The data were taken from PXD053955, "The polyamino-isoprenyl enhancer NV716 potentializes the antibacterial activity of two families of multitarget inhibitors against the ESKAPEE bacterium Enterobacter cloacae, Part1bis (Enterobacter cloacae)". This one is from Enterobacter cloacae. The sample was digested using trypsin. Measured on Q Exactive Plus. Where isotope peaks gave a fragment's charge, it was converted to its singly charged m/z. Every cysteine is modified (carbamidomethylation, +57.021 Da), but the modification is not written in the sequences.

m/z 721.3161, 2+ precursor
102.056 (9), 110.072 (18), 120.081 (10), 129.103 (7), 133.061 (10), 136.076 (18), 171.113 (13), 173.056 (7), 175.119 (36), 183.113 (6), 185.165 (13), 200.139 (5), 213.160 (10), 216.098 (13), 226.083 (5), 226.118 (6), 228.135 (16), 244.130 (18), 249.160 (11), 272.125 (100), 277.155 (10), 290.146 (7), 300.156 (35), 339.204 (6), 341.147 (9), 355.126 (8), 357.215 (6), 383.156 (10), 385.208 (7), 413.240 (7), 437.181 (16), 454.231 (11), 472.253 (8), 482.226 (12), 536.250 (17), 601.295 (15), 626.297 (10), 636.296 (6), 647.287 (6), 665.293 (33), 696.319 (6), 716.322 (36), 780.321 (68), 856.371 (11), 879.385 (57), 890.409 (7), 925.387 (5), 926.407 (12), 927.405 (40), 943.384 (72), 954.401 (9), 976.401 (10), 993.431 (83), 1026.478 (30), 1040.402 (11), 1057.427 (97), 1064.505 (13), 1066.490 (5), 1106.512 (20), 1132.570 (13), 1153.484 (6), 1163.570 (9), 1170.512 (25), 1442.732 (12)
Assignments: y1 +R = 175.119; y2 +D = 290.146; y3 +M(ox) = 437.181; y4 +V = 536.250; y5 +E = 665.293; y6 +D = 780.321; y7 +Y = 943.384; y8 +N = 1057.427; y9 +L = 1170.512; b2 +GD = 173.056; b3 +V = 272.125; b4 +L = 385.208; y4-CH4SO = 472.253; y5-CH4SO = 601.295; y5-H2O = 647.287; y6-CH4SO = 716.322; y7-CH4SO = 879.385; y8-CH4SO = 993.431; y8-NH3 = 1040.402; y9-CH4SO = 1106.512; y9-NH3 = 1153.484; b5-NH3 = 482.226; a3 = 244.130; a4 = 357.215; int. VL-CO = 185.165; int. LN-CO = 200.139; int. VL = 213.160; int. LN = 228.135; imm. E = 102.056; imm. Y = 136.076
Top candidate: GDVLNYDEVM(ox)DR
Confidence in the match: 99%
Modified residues: oxidation on M10; Mass error: -1.0 ppm; Explained intensity: 68%; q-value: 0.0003; Residues whose order the peaks leave open: G1-D2